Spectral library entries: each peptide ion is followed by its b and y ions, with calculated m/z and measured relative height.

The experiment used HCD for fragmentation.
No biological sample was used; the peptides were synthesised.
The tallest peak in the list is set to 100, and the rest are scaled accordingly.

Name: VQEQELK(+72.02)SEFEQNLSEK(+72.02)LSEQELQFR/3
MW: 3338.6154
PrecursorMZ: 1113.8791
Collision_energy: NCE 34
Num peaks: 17
175.119 60 y1
228.134 33 b2
322.187 45 y2
357.177 11 b3
450.246 33 y3
563.330 29 y4
614.278 8 b5
675.357 9 y10++
692.373 14 y5
820.431 26 y6
949.474 37 y7
1036.506 100 y8
1149.590 56 y9
1349.706 22 y10
1478.749 20 y11
1565.781 29 y12
1678.865 12 y13

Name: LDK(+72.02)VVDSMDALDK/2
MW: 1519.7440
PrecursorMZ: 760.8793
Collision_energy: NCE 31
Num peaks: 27
147.113 13 y1
229.118 11 b2
262.140 15 y2
375.224 10 y3
390.184 1 y7++
415.219 18 b7++
429.234 100 b3
446.261 14 y4
528.303 12 b4
538.252 1 b9++
561.288 9 y5
627.371 4 b5
646.824 3 y11++
692.328 6 y6
704.337 1 y12++
742.398 1 b6
779.360 19 y7
829.430 2 b7
894.387 44 y8
960.471 1 b8
993.456 63 y9
1075.498 2 b9
1092.524 32 y10
1146.535 1 b10
1259.619 1 b11
1292.640 5 y11
1407.667 3 y12

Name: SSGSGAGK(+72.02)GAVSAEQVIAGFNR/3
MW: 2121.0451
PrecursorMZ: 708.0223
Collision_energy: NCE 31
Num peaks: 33
175.071 48 b2
175.119 39 y1
232.093 2 b3
289.162 10 y2
319.125 2 b4
376.146 1 b5
381.175 5 b9++
436.230 9 y3
447.183 5 b6
466.228 3 b11++
493.252 72 y4
545.262 5 b13++
564.289 83 y5
609.784 2 b14++
673.813 1 b15++
677.373 100 y6
704.321 8 b8
723.347 11 b16++
761.342 8 b9
776.441 30 y7
832.380 13 b10
904.500 24 y8
931.448 10 b11
1018.480 7 b12
1033.542 3 y9
1089.517 11 b13
1104.580 1 y10
1191.612 5 y11
1218.560 6 b14
1290.680 1 y12
1346.618 6 b15
1361.717 1 y13
1445.687 3 b16

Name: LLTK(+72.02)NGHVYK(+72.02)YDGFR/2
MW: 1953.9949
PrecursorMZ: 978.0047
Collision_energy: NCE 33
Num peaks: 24
175.119 23 y1
227.175 22 b2
328.223 5 b3
379.209 100 y3
494.236 15 y4
628.807 7 y9++
657.299 21 y5
714.339 4 y11++
814.397 13 y12++
836.462 18 b7
857.415 28 y6
864.921 25 y13++
921.463 6 y14++
935.531 15 b8
1020.479 79 y7
1098.594 8 b9
1119.547 47 y8
1256.606 26 y9
1298.710 6 b10
1313.627 44 y10
1427.670 43 y11
1576.801 5 b12
1627.786 10 y12
1728.834 11 y13

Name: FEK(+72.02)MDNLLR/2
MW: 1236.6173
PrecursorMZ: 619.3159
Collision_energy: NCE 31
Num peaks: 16
175.119 65 y1
277.118 29 b2
288.203 20 y2
381.202 4 y6++
401.287 6 y3
475.718 1 b7++
477.234 42 b3
481.260 31 y7++
515.330 29 y4
545.782 6 y8++
630.357 69 y5
723.302 2 b5
761.397 100 y6
950.429 1 b7
961.514 91 y7
1090.556 14 y8

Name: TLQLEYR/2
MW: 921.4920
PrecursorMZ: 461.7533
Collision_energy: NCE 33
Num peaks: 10
175.119 26 y1
215.139 21 b2
290.658 1 y4++
338.182 44 y2
343.198 4 b3
411.229 1 y6++
467.225 20 y3
580.309 45 y4
708.367 100 y5
821.452 5 y6

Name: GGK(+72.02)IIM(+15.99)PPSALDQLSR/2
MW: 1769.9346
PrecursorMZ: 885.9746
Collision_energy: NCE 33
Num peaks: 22
115.050 1 b2
175.119 15 y1
262.151 1 y2
315.166 48 b3
375.235 1 y3
428.250 16 b4
485.257 2 b9++
493.767 2 y9++
503.294 13 y4
541.334 6 b5
542.293 13 y10++
615.811 1 y11++
618.321 2 y5
688.370 4 b6
731.405 2 y6
802.442 2 y7
889.474 4 y8
986.527 10 y9
1083.579 100 y10
1230.615 17 y11
1343.699 11 y12
1456.783 2 y13

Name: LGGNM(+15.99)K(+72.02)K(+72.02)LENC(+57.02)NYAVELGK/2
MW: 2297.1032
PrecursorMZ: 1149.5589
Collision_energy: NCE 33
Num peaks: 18
147.113 19 y1
171.113 8 b2
204.134 71 y2
317.218 67 y3
342.177 10 b4
446.261 100 y4
489.213 23 b5
545.329 37 y5
616.366 41 y6
689.329 16 b6
779.430 18 y7
841.879 7 b13++
889.445 31 b7
893.473 7 y8
1002.529 15 b8
1131.571 14 b9
1245.614 8 b10
1409.673 20 y12

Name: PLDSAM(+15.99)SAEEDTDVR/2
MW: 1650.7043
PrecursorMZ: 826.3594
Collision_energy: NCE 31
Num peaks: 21
175.119 32 y1
211.144 32 b2
274.187 100 y2
326.171 90 b3
389.214 11 y3
413.203 36 b4
490.262 29 y4
605.289 15 y5
631.276 9 b6
718.308 2 b7
721.291 10 y13++
734.332 7 y6
863.374 27 y7
918.387 5 b9
934.411 23 y8
1021.443 49 y9
1168.479 12 y10
1239.516 9 y11
1326.548 35 y12
1441.575 19 y13
1554.659 4 y14

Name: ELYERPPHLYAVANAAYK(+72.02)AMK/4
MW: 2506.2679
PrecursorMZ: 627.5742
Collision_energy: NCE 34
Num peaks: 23
147.113 21 y1
243.134 13 b2
278.153 16 y2
349.190 37 y3
356.689 10 y5++
392.207 6 y6++
511.756 33 b8++
549.307 42 y4
568.298 36 b9++
649.830 44 b10++
685.349 100 b11++
686.850 10 y12++
691.341 13 b5
712.370 82 y5
734.883 42 b12++
770.401 35 b13++
783.407 47 y6
827.423 18 b14++
854.444 21 y7
862.941 13 b15++
968.487 8 y8
1022.505 15 b8
1135.589 10 b9

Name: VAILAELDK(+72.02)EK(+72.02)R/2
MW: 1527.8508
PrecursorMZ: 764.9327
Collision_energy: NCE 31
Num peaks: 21
171.113 66 b2
175.119 100 y1
284.197 77 b3
375.235 19 y2
397.281 10 b4
466.756 1 y6++
468.318 4 b5
504.278 13 y3
566.796 3 y8++
597.361 6 b6
623.338 10 y9++
704.394 25 y4
710.445 3 b7
715.398 1 y11++
819.421 38 y5
932.505 36 y6
1061.547 46 y7
1132.584 85 y8
1245.668 34 y9
1358.753 4 y10
1429.790 1 y11